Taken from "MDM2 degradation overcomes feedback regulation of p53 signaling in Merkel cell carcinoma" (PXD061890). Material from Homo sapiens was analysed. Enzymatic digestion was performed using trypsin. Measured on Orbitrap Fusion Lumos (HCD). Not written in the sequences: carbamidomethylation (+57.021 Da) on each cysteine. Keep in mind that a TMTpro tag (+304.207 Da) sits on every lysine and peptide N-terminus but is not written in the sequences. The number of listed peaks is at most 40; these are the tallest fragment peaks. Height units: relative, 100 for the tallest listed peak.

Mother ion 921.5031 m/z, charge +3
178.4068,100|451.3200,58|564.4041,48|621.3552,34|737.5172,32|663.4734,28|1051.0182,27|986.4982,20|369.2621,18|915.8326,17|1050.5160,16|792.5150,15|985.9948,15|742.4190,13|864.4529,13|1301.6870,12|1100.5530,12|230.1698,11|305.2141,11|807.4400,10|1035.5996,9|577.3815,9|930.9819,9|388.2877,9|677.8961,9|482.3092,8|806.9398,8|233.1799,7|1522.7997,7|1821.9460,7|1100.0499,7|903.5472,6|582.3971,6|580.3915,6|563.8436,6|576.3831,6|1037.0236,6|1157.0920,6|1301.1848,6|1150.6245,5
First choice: KPEYDLEEDDQEVLK
Reliability: 99%
PTMs: only the fixed ones; Calculated monoisotopic mass: 2761.4843 Da; Error: +1.1 ppm; Protein match: Origin recognition complex subunit 2 (ORC2, Q13416); Position in protein: 52-66; Organism: Homo sapiens
Assigned peaks:
178.4068,100 = ?|451.3200,58 = y1|564.4041,48 = y2|621.3552,34 = b5(2+)|737.5172,32 = b1|663.4734,28 = y3|1051.0182,27 = b12(2+) iso1|986.4982,20 = b11(2+) iso1|369.2621,18 = b1(2+)|915.8326,17 = parent-NH3(3+)|1050.5160,16 = b12(2+)|792.5150,15 = y4|985.9948,15 = b11(2+)|742.4190,13 = b7(2+)|864.4529,13 = b9(2+)|1301.6870,12 = ?|1100.5530,12 = b13(2+) iso1|230.1698,11 = ?|305.2141,11 = cleaved tag|807.4400,10 = b8(2+) iso1|1035.5996,9 = y6|577.3815,9 = ?|930.9819,9 = ?|388.2877,9 = ?|677.8961,9 = b6(2+)|482.3092,8 = b3(2+)|806.9398,8 = b8(2+)|233.1799,7 = ?|1522.7997,7 = ?|1821.9460,7 = ?|1100.0499,7 = b13(2+)|903.5472,6 = y5-NH3|582.3971,6 = ?|580.3915,6 = ?|563.8436,6 = b4(2+)|576.3831,6 = ?|1037.0236,6 = ?|1157.0920,6 = ?|1301.1848,6 = ?|1150.6245,5 = y7